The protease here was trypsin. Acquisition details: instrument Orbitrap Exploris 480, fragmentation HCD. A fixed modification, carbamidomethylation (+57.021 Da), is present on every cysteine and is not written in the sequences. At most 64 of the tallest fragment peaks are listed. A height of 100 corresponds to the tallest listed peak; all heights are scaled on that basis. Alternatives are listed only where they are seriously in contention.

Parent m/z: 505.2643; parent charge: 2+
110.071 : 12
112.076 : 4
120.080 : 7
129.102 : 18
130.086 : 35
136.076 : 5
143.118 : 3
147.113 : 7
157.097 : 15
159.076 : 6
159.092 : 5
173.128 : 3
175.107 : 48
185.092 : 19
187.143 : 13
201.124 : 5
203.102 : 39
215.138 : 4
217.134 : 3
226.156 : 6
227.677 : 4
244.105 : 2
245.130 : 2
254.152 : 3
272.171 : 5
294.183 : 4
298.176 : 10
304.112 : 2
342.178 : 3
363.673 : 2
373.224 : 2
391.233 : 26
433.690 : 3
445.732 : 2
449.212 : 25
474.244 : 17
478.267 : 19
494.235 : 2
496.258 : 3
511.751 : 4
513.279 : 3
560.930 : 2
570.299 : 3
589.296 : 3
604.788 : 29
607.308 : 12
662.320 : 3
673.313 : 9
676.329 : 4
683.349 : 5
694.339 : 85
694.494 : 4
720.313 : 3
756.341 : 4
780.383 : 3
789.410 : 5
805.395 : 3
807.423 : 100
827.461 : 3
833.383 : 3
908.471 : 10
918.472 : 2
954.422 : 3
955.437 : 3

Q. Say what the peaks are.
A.
ion	m/z
imm. F	120.08
y1-H2O	129.10
y1-NH3	130.09
y1	147.11
LS-CO internal	173.13
a2	175.11
b2-H2O	185.09
TL-CO internal	187.14
LS internal	201.12
b2	203.10
TL internal	215.14
PF-CO internal	217.13
PF internal	245.13
y2	294.18
b3-H2O	298.18
SES internal	304.11
y3-H2O	373.22
y3	391.23
y8-H2O^2	445.73
y4	478.27
parent-H2O^2	496.26
y5-H2O	589.30
y5	607.31
y6-H2O	676.33
y6	694.34
y7-H2O	789.41
y7	807.42
y8	908.47

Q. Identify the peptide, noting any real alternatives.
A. TTLSESPFK - firm, 99%

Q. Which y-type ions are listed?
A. y1, y2, y3, y4, y5, y6, y7 and y8.

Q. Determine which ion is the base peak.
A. Peak m/z 807.423 -> y7: the last 7 residues (LSESPFK), charge 1+.

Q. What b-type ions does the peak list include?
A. b2.